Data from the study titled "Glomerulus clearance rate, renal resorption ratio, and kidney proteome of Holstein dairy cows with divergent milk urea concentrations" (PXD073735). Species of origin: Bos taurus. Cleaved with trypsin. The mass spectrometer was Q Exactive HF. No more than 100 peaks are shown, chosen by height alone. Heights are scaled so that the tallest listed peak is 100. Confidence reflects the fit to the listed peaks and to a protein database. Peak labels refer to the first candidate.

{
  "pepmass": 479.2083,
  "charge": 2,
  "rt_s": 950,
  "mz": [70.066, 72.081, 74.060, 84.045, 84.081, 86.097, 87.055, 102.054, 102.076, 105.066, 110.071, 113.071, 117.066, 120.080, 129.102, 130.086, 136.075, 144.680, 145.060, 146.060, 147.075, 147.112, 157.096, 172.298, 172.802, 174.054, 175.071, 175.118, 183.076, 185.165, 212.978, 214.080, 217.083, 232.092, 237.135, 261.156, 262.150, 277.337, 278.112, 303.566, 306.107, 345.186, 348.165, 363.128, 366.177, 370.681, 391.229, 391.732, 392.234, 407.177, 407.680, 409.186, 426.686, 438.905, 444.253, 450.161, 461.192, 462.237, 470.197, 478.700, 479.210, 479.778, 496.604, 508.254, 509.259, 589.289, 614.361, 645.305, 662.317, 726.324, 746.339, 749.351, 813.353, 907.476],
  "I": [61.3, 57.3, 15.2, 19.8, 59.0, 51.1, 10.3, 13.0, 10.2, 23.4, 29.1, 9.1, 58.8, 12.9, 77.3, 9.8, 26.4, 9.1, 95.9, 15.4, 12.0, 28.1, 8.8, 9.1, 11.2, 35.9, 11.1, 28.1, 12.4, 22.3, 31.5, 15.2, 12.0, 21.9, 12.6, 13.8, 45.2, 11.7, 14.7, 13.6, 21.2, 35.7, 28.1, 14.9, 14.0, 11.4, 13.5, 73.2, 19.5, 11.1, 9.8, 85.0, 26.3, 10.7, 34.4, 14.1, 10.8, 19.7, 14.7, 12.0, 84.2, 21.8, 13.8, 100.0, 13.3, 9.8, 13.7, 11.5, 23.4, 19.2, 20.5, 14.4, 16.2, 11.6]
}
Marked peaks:
175.118 → y1
262.150 → y2
409.186 → y3
508.254 → y4
726.324 → y5
813.353 → y6
407.177 → y6 2+
145.060 → b2
232.092 → b3
450.161 → b4
345.186 → y3-CH4SO
444.253 → y4-CH4SO
749.351 → y6-CH4SO
426.686 → y7-H2O 2+
214.080 → b3-H2O
117.066 → a2
470.197 → parent-H2O 2+
479.210 → parent 2+
363.128 → int(GSW[Dioxidation])
72.081 → immonium V
407.680 → y6 2+ isotope
509.259 → y4 isotope
Sequence: SGSW[Dioxidation]VM[Oxidation]SR
Probability: 0.90
Close rivals: none
Elemental formula: C38H60N12O15S
Error: -0.1 ppm
Bond coverage: 6 of 7
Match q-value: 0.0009
Measured neutral mass: 956.402 Da